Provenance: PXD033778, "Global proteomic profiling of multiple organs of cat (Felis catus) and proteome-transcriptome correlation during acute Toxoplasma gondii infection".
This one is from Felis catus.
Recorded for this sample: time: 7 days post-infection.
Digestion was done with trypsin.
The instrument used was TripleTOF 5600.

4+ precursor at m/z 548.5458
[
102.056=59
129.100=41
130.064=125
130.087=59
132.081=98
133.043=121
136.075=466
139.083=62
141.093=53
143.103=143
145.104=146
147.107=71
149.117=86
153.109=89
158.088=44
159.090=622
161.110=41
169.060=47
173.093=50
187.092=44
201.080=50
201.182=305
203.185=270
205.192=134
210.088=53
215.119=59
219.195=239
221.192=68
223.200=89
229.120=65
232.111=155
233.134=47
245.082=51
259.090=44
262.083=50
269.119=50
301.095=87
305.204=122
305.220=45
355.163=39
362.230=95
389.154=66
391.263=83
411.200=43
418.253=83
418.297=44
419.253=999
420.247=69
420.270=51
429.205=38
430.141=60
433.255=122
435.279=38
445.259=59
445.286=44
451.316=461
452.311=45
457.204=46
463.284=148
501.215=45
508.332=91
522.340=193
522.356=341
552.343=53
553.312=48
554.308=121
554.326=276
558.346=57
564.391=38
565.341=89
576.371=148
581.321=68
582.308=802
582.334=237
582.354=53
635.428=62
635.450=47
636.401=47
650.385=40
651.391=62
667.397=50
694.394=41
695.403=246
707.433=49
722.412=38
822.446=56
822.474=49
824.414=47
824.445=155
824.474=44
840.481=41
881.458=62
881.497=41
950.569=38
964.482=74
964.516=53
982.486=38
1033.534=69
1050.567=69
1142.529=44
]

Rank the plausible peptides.
* [iTRAQ8plex]-NYLEGTC[Carbamidomethyl]VEWLAK[iTRAQ8plex] | confident

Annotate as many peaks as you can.
imm(E) 102.056
imm(C(cam)) 133.043
imm(Y) 136.075
imm(W) 159.090
internal TC[Carbamidomethyl] 262.083
a1 391.263
b1 419.253
y1 451.316
y2 522.356
a2 554.326
b2 582.308
y3 635.450
a3 667.397
b3 695.403
b4 824.445
b5 881.458
y5 950.569
b6-18 964.516
b7 1142.529

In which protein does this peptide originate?
Ig-like domain-containing protein (A0ABI7Z5P2), residues 227 to 239 (other genes whose proteins hold it: 8).

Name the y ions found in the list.
y1, y2, y3 and y5.

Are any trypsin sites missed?
None were missed.

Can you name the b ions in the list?
b1, b2, b3, b4, b5 and b7.